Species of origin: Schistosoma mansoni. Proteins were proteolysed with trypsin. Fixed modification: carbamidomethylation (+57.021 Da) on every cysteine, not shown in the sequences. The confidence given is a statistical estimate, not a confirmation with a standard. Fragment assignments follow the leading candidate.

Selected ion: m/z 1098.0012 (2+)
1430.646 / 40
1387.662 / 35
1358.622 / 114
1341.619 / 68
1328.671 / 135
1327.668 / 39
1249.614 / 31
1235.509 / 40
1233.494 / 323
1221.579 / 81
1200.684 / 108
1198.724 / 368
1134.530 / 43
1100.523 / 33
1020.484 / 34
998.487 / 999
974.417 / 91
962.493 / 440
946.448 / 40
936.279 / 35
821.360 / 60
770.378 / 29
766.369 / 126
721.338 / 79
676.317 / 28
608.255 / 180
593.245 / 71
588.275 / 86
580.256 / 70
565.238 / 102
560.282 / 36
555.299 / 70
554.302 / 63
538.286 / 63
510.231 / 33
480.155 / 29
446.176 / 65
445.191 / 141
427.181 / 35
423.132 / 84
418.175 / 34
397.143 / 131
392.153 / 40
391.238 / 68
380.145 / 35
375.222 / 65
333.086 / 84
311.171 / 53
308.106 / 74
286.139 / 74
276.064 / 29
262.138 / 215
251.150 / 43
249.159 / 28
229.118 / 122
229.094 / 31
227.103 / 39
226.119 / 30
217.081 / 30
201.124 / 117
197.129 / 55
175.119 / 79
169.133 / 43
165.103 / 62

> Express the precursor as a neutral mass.
By the relation M = (m/z − 1.00728) × 2, M is 2193.988 Da.

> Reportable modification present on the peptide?
None.

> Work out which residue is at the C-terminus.
That is lysine (K).

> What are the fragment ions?
y2 +DK = 262.138, y3 +I = 375.222, y4 +Y = 538.286, y6 +NN = 766.369, y8 +PV = 962.493, y10 +GD = 1134.530, y11 +S = 1221.579, y12 +H = 1358.622, b2 +FC = 308.106, b3 +D = 423.132, b4 +G = 480.155, b5 +L = 593.245, b8 +MIH = 974.417, b11 +SGD = 1233.494, y12-NH3 = 1341.619, b11-H2O²⁺ = 608.255, a5 = 565.238, int(DGL) = 286.139, int(PVN) = 311.171, int(CDG) = 333.086, int(NNY) = 392.153, int(HSGD) = 397.143, int(PVNNY) = 588.275

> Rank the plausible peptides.
FCDGLMIHSGDPVNNYIDK
Probability: 99%